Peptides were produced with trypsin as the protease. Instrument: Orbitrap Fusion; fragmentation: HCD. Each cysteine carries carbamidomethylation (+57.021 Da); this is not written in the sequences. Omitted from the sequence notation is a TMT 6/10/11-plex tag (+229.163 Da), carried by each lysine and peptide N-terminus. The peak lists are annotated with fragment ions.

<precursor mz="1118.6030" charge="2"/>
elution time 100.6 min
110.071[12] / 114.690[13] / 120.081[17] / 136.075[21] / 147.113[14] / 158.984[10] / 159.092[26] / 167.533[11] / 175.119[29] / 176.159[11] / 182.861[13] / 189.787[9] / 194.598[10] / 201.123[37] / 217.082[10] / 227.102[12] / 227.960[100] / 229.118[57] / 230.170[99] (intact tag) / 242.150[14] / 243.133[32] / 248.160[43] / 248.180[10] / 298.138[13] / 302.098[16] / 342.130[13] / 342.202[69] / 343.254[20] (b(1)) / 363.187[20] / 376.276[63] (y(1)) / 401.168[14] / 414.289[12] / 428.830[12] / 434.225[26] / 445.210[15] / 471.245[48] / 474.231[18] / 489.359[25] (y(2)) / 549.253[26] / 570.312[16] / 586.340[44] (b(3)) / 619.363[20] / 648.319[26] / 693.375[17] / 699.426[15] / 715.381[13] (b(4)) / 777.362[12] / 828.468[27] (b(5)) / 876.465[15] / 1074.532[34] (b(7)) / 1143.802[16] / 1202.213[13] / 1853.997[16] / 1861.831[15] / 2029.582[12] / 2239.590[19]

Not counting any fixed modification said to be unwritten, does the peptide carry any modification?
No, nothing to report.

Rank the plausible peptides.
LQDELMDATQELMIK, 0.99